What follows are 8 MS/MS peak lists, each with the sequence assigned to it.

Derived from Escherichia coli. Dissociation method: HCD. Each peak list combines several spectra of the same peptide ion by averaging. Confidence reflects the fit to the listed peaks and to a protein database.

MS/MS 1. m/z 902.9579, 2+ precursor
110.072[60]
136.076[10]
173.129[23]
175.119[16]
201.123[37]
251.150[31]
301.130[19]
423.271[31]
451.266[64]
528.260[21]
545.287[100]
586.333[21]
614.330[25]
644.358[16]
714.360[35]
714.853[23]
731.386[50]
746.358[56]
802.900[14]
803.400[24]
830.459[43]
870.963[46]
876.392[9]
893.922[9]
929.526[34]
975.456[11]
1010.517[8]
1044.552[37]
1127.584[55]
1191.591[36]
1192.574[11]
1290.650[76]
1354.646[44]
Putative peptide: TVLHYM[+15.9949]DVVSVPLC[+57.0215]R
Match confidence: 99%
Mods: oxidation on M6 and carbamidomethylation on C14; Cleavages seen: 11 of 14; Organism: Escherichia coli; Residues the ladder does not order: T1-V2, P12-C14
Matched peaks: immonium H at 110.072, immonium Y at 136.076, a2 at 173.129, y1 at 175.119, b2 at 201.123, int(LH) at 251.150, int(HY) at 301.130, a4 at 423.271, b4 at 451.266, y4-NH3 at 528.260, y4 at 545.287, a5 at 586.333, b5 at 614.330, y5 at 644.358, y6-NH3 at 714.360, y6 at 731.386, y12++ at 746.358, y13++ at 802.900, y13++ M+1 at 803.400, y7 at 830.459, prec-CH4SO++ at 870.963, b7 at 876.392, y8 at 929.526, b8 at 975.456, y9 at 1044.552, y10-CH4SO at 1127.584, y10 at 1191.591, y11-CH4SO at 1290.650, y11 at 1354.646

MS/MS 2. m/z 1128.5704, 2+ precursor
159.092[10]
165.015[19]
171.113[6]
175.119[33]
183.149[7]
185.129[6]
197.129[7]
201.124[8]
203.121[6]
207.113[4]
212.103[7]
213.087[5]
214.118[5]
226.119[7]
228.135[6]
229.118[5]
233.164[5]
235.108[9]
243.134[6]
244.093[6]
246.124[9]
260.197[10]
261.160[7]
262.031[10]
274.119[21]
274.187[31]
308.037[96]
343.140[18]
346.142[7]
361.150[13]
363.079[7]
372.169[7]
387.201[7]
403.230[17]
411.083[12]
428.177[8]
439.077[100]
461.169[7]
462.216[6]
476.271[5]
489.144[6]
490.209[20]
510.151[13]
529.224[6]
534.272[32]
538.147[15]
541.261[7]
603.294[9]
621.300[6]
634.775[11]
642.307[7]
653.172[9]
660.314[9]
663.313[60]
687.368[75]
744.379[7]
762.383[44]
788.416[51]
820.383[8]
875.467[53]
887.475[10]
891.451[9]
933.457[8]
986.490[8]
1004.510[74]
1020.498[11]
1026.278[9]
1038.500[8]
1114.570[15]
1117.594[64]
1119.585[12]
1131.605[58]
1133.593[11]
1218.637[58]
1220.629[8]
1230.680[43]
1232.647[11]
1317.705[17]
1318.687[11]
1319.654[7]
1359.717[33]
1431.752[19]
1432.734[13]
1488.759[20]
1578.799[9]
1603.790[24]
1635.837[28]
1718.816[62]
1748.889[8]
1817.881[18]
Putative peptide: SWSFLGFNVSPFVTPNSEIK
Match confidence: 99%
Mods: none; Cleavages seen: 13 of 19; Organism: Escherichia coli; Residues the ladder does not order: S1-W2, F4-L5, P11-F12, P15-N16, S17-E18, I19-K20
Matched peaks: immonium W at 159.092, a2 at 246.124, y2 at 260.197, b2 at 274.119, b3-H2O at 343.140, b3 at 361.150, int(PNSE) at 428.177, y4 at 476.271, b4-H2O at 490.209, int(WSFL) at 534.272, int(PNSEI) at 541.261, b5-H2O at 603.294, b5 at 621.300, b6-H2O at 660.314, y6 at 687.368, y7 at 788.416, y8 at 887.475, b9-H2O at 1020.498, b9 at 1038.500, y10-NH3 at 1114.570, y10 at 1131.605, y11 at 1218.637, y12 at 1317.705, y12 M+1 at 1318.687, y13 at 1431.752, y13 M+1 at 1432.734, y14 at 1578.799, y15 at 1635.837

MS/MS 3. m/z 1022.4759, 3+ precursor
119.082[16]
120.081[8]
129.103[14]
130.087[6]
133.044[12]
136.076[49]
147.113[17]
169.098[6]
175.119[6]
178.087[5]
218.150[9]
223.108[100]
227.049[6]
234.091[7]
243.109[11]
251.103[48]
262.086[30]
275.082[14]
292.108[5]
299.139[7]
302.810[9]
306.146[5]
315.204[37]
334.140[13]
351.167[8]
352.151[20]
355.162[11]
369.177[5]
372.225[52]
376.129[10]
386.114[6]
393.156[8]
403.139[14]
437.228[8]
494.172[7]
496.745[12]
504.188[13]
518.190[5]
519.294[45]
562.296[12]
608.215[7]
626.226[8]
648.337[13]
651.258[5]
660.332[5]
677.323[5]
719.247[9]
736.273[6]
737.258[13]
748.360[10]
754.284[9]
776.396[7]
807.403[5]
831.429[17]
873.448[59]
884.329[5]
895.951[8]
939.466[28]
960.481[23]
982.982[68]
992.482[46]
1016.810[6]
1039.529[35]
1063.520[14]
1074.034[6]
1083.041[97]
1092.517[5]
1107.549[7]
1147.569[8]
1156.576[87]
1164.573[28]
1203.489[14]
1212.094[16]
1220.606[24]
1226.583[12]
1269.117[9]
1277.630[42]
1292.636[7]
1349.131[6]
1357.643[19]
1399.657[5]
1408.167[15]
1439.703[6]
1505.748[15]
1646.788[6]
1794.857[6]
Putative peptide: SYTC[+57.0215]NQFSLSSERPMIGFSPGAEFGPAK
Match confidence: 99%
Mods: carbamidomethylation on C4; Cleavages seen: 22 of 27; Residues the ladder does not order: S1-Y2, C4-N5, P14-I16, G21-A22
Matched peaks: immonium F at 120.081, y1-H2O at 129.103, y1-NH3 at 130.087, immonium C(cam) at 133.044, immonium Y at 136.076, y1 at 147.113, int(PA) at 169.098, y2 at 218.150, a2 at 223.108, int(TC[+57.0215]-CO) at 234.091, int(NQ) at 243.109, b2 at 251.103, int(TC[+57.0215]) at 262.086, int(C[+57.0215]N) at 275.082, y3 at 315.204, b3-H2O at 334.140, b3 at 352.151, int(PGAE) at 355.162, y4 at 372.225, int(TC[+57.0215]N) at 376.129, int(C[+57.0215]NQ) at 403.139, y9++ at 437.228, b4-H2O at 494.172, int(TC[+57.0215]NQ) at 504.188, y5 at 519.294, b5-H2O at 608.215, b5 at 626.226, y6 at 648.337, b6-H2O at 736.273, b6-NH3 at 737.258, b6 at 754.284, y8 at 776.396, y16++ at 831.429, y9 at 873.448, b7-NH3 at 884.329, y17++ at 895.951, y18++ at 939.466, y10 at 960.481, y19++ at 982.982, prec-NH3+++ at 1016.810, y20++ at 1039.529, y21-H2O++ at 1074.034, y21++ at 1083.041, y11 at 1107.549, y22++ at 1156.576, y12 at 1164.573, y23-NH3++ at 1212.094, y23++ at 1220.606, y24-NH3++ at 1269.117, y25-NH3++ at 1349.131, y25++ at 1357.643, y26-NH3++ at 1399.657, y26++ at 1408.167, y15 at 1505.748

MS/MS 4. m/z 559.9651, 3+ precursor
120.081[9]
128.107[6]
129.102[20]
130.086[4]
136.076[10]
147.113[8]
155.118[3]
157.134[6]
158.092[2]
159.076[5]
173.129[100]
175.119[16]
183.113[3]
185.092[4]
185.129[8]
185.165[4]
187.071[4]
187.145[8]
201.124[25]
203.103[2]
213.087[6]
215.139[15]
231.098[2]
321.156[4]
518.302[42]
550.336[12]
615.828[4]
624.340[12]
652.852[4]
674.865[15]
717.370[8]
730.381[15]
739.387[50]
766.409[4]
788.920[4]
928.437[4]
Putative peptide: TVETPDLRTDLVYR
Match confidence: 99%
Mods: none; Cleavages seen: 8 of 13; Organism: Escherichia coli; Residues the ladder does not order: P5-D6, L7-R8, T9-D10, L11-Y13
Matched peaks: immonium Y at 136.076, y1-NH3 at 158.092, a2 at 173.129, y1 at 175.119, b2-H2O at 183.113, int(PD-CO) at 185.092, b2 at 201.124, int(ET-CO) at 203.103, int(PD) at 213.087, int(ET) at 231.098, y2-NH3 at 321.156, y8++ at 518.302, y4 at 550.336, y10-NH3++ at 615.828, y10++ at 624.340, y11++ at 674.865, y12-H2O++ at 730.381, y12++ at 739.387, y6 at 766.409, y13++ at 788.920

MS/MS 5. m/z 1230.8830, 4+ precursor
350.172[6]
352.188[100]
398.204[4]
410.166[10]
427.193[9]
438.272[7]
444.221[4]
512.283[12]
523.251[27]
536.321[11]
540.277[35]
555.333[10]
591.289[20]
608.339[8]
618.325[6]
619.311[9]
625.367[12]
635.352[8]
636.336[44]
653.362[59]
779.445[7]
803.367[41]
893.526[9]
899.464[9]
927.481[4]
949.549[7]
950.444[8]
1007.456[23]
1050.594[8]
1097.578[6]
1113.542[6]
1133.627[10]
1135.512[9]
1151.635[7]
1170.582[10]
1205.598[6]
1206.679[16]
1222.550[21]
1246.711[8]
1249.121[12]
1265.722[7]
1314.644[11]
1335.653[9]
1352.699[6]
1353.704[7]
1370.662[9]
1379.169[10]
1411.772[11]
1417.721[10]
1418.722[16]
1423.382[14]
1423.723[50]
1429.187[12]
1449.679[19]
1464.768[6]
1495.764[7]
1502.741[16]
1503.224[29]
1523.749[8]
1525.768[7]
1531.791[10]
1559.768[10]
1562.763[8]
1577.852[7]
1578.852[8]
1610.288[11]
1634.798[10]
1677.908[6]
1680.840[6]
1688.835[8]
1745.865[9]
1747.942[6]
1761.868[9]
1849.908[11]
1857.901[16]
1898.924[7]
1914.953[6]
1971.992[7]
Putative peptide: TNNPLIPQSKLPQLGTTIFTQMSALAQQHQAINLSQGFPDFDGPR
Match confidence: 98%
Mods: none; Cleavages seen: 23 of 44; Organism: Escherichia coli; Residues the ladder does not order: T1-P4, P7-L11, P12-L14, G15-I18, T20-Q21, A24-L25, A26-Q28, Q30-A31, P39-D40, D42-R45
Matched peaks: b4-NH3 at 410.166, b4 at 427.193, int(NPLI) at 438.272, y4 at 444.221, a5 at 512.283, b5-NH3 at 523.251, b5 at 540.277, y5 at 591.289, a6 at 625.367, b6-H2O at 635.352, b6-NH3 at 636.336, b6 at 653.362, y7 at 803.367, y8 at 950.444, y9 at 1007.456, y20++ at 1113.542, y10 at 1135.512, y22++ at 1205.598, b11 at 1206.679, y11 at 1222.550, y23++ at 1249.121, y24++ at 1314.644, y12 at 1335.653, y39+++ at 1423.382, y39+++ M+1 at 1423.723, y26++ at 1429.187, y13 at 1449.679, y27++ at 1502.741, y27++ M+1 at 1503.224, y14 at 1562.763, y31++ at 1688.835, y16 at 1761.868, y34++ at 1857.901, y17 at 1898.924

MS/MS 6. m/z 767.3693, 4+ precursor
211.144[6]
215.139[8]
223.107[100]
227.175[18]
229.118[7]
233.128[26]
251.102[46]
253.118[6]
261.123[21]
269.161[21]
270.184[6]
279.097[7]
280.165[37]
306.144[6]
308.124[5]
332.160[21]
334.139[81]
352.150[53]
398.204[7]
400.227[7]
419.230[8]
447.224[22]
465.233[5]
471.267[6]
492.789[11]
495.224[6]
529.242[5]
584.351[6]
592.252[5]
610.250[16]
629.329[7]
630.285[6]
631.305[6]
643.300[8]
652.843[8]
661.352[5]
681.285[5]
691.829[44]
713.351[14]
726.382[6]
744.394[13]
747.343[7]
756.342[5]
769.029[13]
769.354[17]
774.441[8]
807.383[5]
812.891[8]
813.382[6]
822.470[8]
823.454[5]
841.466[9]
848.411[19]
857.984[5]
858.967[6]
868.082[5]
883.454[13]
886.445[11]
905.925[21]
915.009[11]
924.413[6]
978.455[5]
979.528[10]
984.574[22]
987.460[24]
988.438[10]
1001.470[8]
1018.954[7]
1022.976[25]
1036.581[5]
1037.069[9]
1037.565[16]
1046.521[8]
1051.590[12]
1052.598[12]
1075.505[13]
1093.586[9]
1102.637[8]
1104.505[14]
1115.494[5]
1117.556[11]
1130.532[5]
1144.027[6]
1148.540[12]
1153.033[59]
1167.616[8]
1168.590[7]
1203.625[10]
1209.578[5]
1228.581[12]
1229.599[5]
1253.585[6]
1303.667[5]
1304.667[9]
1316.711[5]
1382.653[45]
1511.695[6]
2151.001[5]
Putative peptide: SYTLPSLPYAYDALEPHFDKQTMEIH
Match confidence: 99%
Mods: none; Cleavages seen: 21 of 25; Organism: Escherichia coli; Residues the ladder does not order: S1-Y2, P5-S6, K20-Q21, I25-H26
Matched peaks: int(LP) at 211.144, int(TL) at 215.139, a2 at 223.107, int(PY-CO) at 233.128, b2 at 251.102, int(PY) at 261.123, y2 at 269.161, int(YD) at 279.097, int(PYA) at 332.160, b3-H2O at 334.139, b3 at 352.150, y3 at 398.204, b4-H2O at 447.224, b4 at 465.233, int(PYAY) at 495.224, y4 at 529.242, int(PYAYD) at 610.250, int(PSLPYA) at 629.329, y5 at 630.285, b6-H2O at 631.305, y10++ at 643.300, int(PYAYDA) at 681.285, y11++ at 691.829, b7-H2O at 744.394, y12-H2O++ at 747.343, y12++ at 756.342, y19+++ at 769.029, y19+++ M+1 at 769.354, y13++ at 812.891, y13++ M+1 at 813.382, y14++ at 848.411, y22+++ at 868.082, y7 at 886.445, y15++ at 905.925, y16-H2O++ at 978.455, y16++ at 987.460, y8 at 1001.470, y17++ at 1022.976, y18++ at 1104.505, y9-H2O at 1130.532, y19-H2O++ at 1144.027, y9 at 1148.540, y19++ at 1153.033, y20++ at 1209.578, y11 at 1382.653, y12 at 1511.695

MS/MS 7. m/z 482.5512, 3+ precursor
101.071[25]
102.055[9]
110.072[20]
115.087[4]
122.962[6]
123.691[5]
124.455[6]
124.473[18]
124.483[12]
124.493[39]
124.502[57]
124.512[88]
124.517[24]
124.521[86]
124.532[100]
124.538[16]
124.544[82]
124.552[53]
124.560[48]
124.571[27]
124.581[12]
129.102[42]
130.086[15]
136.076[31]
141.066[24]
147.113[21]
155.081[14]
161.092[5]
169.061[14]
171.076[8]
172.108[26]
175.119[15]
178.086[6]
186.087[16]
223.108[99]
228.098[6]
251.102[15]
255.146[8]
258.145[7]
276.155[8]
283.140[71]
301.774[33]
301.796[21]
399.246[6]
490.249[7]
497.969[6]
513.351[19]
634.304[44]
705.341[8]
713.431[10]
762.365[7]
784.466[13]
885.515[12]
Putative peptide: SYSTGTSGAGSDVEK
Match confidence: 99%
Mods: none; Cleavages seen: 7 of 14; Organism: Escherichia coli; Residues the ladder does not order: S1-Y2, S3-S7, G10-S11, D12-V13
Matched peaks: immonium E at 102.055, y1-H2O at 129.102, y1-NH3 at 130.086, immonium Y at 136.076, y1 at 147.113, a2 at 223.108, b2 at 251.102, y2-H2O at 258.145, y2 at 276.155, y4 at 490.249, y6 at 634.304, y7 at 705.341, y8 at 762.365

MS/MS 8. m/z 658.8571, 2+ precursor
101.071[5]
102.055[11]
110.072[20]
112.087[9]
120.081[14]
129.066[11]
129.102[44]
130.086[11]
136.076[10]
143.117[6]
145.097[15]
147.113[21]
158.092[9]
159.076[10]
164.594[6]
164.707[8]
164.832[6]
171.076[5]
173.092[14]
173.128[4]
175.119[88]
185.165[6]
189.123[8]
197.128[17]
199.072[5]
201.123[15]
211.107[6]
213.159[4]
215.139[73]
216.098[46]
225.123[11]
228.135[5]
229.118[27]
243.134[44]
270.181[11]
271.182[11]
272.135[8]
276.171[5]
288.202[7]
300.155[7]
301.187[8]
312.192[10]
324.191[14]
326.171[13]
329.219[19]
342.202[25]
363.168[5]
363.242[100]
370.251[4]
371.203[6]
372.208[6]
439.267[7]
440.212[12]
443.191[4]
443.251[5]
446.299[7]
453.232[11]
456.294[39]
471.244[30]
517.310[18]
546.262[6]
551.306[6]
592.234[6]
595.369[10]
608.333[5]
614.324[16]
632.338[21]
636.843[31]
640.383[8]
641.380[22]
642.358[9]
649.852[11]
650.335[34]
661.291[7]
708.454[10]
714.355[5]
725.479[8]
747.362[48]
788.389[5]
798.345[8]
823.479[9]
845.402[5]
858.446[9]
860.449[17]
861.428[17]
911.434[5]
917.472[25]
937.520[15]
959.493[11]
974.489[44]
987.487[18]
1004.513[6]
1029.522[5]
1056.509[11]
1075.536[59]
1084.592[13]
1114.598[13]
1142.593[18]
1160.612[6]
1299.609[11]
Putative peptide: TNFNDLRPALR
Match confidence: 99%
Mods: none; Cleavages seen: 7 of 10; Organism: Escherichia coli; Residues the ladder does not order: N4-D5, L6-R7, P8-A9
Matched peaks: immonium R-NH3 at 112.087, immonium F at 120.081, y1-NH3 at 158.092, y1 at 175.119, b2-NH3 at 199.072, b2 at 216.098, y2 at 288.202, b3 at 363.168, y6++ at 363.242, y4-NH3 at 439.267, y4 at 456.294, y9++ at 551.306, b5 at 592.234, y5-NH3 at 595.369, y10++ at 608.333, prec-H2O++ at 649.852, prec-NH3++ at 650.335, y6-NH3 at 708.454, y6 at 725.479, y7-NH3 at 823.479, b7 at 861.428, y8-NH3 at 937.520, b9 at 1029.522, y9-NH3 at 1084.592, a10 at 1114.598, b10 at 1142.593